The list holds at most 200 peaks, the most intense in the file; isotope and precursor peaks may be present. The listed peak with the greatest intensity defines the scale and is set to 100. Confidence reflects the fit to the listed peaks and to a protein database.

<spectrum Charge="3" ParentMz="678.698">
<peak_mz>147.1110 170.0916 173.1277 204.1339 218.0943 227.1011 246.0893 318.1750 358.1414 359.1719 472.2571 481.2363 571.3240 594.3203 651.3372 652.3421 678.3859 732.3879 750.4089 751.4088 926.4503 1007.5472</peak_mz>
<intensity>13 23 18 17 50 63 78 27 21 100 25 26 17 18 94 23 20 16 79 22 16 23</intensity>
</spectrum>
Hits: {"NMIIVPEMVGSIVGIYNGK": 0.99}
Mods: none
Bond coverage: 12 of 18
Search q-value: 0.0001
Precursor neutral mass: 2033.072 Da
Residues the ladder does not order: N1-M2, P6-V9, G10-I12
Fragment ions: y1 (147.11) | y2 (204.13) | a2 (218.09) | internal-PE (227.10) | b2 (246.09) | y3 (318.18) | internal-PEM (358.14) | b3 (359.17) | b4 (472.26) | y4 (481.24) | b5 (571.32) | y5 (594.32) | y6 (651.34) | y6 13C (652.34) | y7 (750.41) | y7 13C (751.41) | y10 (1007.55)

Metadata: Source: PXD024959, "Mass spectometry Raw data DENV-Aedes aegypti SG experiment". The study covers Aedes aegypti and Dengue virus. Enzyme: trypsin.